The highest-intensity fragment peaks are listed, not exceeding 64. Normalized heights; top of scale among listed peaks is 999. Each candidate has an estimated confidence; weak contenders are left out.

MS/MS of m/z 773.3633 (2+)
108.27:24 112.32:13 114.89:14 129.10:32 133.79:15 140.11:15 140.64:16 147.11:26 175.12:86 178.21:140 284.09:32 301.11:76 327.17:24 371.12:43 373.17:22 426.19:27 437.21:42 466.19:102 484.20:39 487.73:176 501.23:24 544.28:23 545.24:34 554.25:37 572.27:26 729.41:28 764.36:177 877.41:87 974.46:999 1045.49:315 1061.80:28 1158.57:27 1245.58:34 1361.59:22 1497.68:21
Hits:
* QGDSLAPPEVDFDR, 99%
Modifications: none | Molecular formula: C66H100N18O25 | Theoretical neutral mass: 1544.7107 Da | Mass error: +0.9 ppm | Share of listed intensity explained: 79% | Bond coverage: 7 of 13 | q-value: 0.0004 | Measured neutral mass: 1544.712 Da | Order not fixed by the main ion series: Q1-D3, P8-D11, F12-D13
Peak assignments: 175.12 [y1], 284.09 [b3-NH3], 301.11 [b3], 371.12 [b4-NH3], 373.17 [GDSL internal], 437.21 [y3], 484.20 [b5-NH3], 487.73 [y8^2], 501.23 [b5], 554.25 [b6-H2O], 572.27 [b6], 764.36 [prec-H2O^2], 877.41 [y7], 974.46 [y8], 1045.49 [y9], 1158.57 [y10], 1245.58 [y11]

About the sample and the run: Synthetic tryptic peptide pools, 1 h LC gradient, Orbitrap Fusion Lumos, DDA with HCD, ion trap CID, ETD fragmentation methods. Experimental condition: run type: standard; material: synthetic tryptic peptide pool. The fragmentation method was HCD. Origin: chemical peptide synthesis.